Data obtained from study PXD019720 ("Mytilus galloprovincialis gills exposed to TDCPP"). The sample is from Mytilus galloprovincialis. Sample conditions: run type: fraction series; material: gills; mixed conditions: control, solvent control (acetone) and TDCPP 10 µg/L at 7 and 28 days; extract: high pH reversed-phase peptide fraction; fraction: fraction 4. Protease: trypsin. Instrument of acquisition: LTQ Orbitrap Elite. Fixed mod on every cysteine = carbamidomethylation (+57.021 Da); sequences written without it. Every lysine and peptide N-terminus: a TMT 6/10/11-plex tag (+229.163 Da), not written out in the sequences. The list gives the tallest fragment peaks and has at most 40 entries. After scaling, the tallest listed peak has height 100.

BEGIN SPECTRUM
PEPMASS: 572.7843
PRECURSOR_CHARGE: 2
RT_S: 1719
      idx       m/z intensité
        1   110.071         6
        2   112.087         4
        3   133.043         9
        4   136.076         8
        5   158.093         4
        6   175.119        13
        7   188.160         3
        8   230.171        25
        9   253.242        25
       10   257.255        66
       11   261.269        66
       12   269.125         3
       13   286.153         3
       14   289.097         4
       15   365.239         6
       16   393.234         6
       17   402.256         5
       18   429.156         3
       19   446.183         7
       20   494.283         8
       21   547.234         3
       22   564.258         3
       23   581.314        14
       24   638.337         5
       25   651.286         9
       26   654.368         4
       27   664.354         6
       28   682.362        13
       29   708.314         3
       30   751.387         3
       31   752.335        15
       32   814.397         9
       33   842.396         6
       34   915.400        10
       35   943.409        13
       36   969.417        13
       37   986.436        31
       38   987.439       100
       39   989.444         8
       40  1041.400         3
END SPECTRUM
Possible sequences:
1) YTSTCQR: confident
Error: -0.4 ppm | Intensity explained: 32% | Bond coverage: 6 of 6
Fragment ions: imm. R-NH3 at 112.087, imm. C(cam) at 133.043, imm. Y at 136.076, y1-NH3 at 158.093, y1 at 175.119, cleaved tag at 230.171, y2-NH3 at 286.153, a1 at 365.239, b1 at 393.234, y3-NH3 at 446.183, b2 at 494.283, y4-NH3 at 547.234, y4 at 564.258, b3 at 581.314, y5 at 651.286, a4 at 654.368, b4-H2O at 664.354, b4 at 682.362, y6 at 752.335, a5 at 814.397, b5 at 842.396